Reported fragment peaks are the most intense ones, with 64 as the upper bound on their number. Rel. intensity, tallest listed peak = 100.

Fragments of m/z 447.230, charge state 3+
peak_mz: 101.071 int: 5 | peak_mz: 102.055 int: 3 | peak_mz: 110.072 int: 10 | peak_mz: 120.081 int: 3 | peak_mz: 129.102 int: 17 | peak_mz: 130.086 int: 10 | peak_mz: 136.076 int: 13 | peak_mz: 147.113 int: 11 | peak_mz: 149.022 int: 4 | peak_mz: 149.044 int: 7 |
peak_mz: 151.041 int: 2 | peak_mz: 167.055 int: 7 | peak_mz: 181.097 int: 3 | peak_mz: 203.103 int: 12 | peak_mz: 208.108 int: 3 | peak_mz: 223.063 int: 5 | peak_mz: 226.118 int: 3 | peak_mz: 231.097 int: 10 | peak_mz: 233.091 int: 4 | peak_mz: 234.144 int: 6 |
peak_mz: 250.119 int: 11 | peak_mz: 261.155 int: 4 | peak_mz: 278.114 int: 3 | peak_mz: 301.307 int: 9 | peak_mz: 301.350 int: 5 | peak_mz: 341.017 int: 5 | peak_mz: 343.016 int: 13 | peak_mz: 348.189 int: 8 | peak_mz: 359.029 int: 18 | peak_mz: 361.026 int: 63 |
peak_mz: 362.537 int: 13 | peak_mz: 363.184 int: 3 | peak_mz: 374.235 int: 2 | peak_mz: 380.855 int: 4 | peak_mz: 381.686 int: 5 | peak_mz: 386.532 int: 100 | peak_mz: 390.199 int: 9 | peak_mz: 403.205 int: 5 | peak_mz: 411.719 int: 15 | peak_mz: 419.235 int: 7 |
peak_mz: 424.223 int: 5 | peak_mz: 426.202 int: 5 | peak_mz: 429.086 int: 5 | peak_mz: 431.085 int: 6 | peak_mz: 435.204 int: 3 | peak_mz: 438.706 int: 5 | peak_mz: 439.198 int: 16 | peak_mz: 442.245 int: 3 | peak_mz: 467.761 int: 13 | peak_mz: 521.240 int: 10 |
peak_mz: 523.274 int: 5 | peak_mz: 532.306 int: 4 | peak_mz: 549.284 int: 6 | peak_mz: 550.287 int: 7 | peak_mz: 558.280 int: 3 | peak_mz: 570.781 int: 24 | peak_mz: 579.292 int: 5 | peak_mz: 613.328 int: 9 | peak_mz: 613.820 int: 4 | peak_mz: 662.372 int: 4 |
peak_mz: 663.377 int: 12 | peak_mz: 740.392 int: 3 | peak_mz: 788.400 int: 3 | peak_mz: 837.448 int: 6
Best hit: NYQPPAHGTLNK (prob. 0.99)
Chemical formula: C59H90N18O18 | Theoretical neutral mass: 1338.6680 Da | Explained intensity: 22% | Bonds covered: 9 of 11 | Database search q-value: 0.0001 | Protein match: Apoptosis-stimulating of p53 protein 1 (Ppp1r13b, Q62415) | Measured neutral mass: 1338.668 Da
Fragment matches:
peak_mz: 101.071 int: 5 ion: immonium Q | peak_mz: 102.055 int: 3 ion: ? | peak_mz: 110.072 int: 10 ion: immonium H | peak_mz: 120.081 int: 3 ion: ? | peak_mz: 129.102 int: 17 ion: y1-H2O+ | peak_mz: 130.086 int: 10 ion: y1-NH3+ | peak_mz: 136.076 int: 13 ion: immonium Y | peak_mz: 147.113 int: 11 ion: y1+ | peak_mz: 149.022 int: 4 ion: ? | peak_mz: 149.044 int: 7 ion: ? |
peak_mz: 151.041 int: 2 ion: ? | peak_mz: 167.055 int: 7 ion: ? | peak_mz: 181.097 int: 3 ion: ? | peak_mz: 203.103 int: 12 ion: ? | peak_mz: 208.108 int: 3 ion: ? | peak_mz: 223.063 int: 5 ion: ? | peak_mz: 226.118 int: 3 ion: ? | peak_mz: 231.097 int: 10 ion: ? | peak_mz: 233.091 int: 4 ion: ? | peak_mz: 234.144 int: 6 ion: ? |
peak_mz: 250.119 int: 11 ion: a2+ | peak_mz: 261.155 int: 4 ion: y2+ | peak_mz: 278.114 int: 3 ion: b2+ | peak_mz: 301.307 int: 9 ion: ? | peak_mz: 301.350 int: 5 ion: ? | peak_mz: 341.017 int: 5 ion: ? | peak_mz: 343.016 int: 13 ion: ? | peak_mz: 348.189 int: 8 ion: ? | peak_mz: 359.029 int: 18 ion: ? | peak_mz: 361.026 int: 63 ion: ? |
peak_mz: 362.537 int: 13 ion: ? | peak_mz: 363.184 int: 3 ion: ? | peak_mz: 374.235 int: 2 ion: y3+ | peak_mz: 380.855 int: 4 ion: ? | peak_mz: 381.686 int: 5 ion: ? | peak_mz: 386.532 int: 100 ion: ? | peak_mz: 390.199 int: 9 ion: ? | peak_mz: 403.205 int: 5 ion: ? | peak_mz: 411.719 int: 15 ion: ? | peak_mz: 419.235 int: 7 ion: y8++ |
peak_mz: 424.223 int: 5 ion: ? | peak_mz: 426.202 int: 5 ion: ? | peak_mz: 429.086 int: 5 ion: ? | peak_mz: 431.085 int: 6 ion: ? | peak_mz: 435.204 int: 3 ion: ? | peak_mz: 438.706 int: 5 ion: ? | peak_mz: 439.198 int: 16 ion: ? | peak_mz: 442.245 int: 3 ion: ? | peak_mz: 467.761 int: 13 ion: y9++ | peak_mz: 521.240 int: 10 ion: ? |
peak_mz: 523.274 int: 5 ion: y10-NH3++ | peak_mz: 532.306 int: 4 ion: y5+ | peak_mz: 549.284 int: 6 ion: ? | peak_mz: 550.287 int: 7 ion: ? | peak_mz: 558.280 int: 3 ion: ? | peak_mz: 570.781 int: 24 ion: ? | peak_mz: 579.292 int: 5 ion: ? | peak_mz: 613.328 int: 9 ion: y11++ | peak_mz: 613.820 int: 4 ion: ? | peak_mz: 662.372 int: 4 ion: ? |
peak_mz: 663.377 int: 12 ion: ? | peak_mz: 740.392 int: 3 ion: y7+ | peak_mz: 788.400 int: 3 ion: ? | peak_mz: 837.448 int: 6 ion: y8+

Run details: This one is from Mus musculus. Recorded for this sample: strain: C57BL/10J; extract: SDS lysate, MED FASP LysC and trypsin digest. Digested with trypsin. Mass spectrometer: Q Exactive HF. Fragmentation method: HCD.